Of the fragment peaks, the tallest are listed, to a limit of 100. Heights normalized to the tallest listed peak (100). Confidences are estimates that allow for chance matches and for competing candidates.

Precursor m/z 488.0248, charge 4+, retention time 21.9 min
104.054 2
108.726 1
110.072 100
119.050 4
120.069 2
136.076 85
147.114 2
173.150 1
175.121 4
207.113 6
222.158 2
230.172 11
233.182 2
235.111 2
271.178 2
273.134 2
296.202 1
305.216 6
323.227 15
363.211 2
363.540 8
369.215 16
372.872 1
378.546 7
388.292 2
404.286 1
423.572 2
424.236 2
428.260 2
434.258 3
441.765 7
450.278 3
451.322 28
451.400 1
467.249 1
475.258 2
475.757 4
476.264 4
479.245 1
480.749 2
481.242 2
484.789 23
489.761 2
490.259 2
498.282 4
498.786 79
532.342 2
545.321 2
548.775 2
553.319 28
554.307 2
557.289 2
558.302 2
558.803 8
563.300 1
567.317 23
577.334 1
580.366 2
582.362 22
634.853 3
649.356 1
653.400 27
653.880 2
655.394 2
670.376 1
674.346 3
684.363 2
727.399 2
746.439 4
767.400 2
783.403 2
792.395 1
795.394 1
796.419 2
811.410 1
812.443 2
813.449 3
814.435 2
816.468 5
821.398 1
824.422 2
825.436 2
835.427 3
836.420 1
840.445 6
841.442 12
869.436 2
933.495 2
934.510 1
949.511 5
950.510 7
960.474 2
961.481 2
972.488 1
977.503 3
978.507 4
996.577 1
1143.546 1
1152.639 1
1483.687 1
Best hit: [TMTpro]-VTGSDAGQLYAMK[TMTpro] (90%)
Modifications: a TMTpro tag on the N-terminus and a TMTpro tag on K13
Formula: C73[13C]14H143N17[15N]4O26S
Intensity explained: 26%
Cleavages seen: 5 of 12
Stretches of unproven order: T2-L9
Annotated peaks:
104.054	M immonium
136.076	Y immonium
305.216	intact tag
404.286	b1
451.322	y1
582.362	y2
653.400	y3
816.468	y4

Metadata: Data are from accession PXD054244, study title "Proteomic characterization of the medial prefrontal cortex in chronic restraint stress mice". The material is from Mus musculus. The sample: material: medial prefrontal cortex. Digestion was done with trypsin. Instrument for these spectra: Orbitrap Fusion Lumos.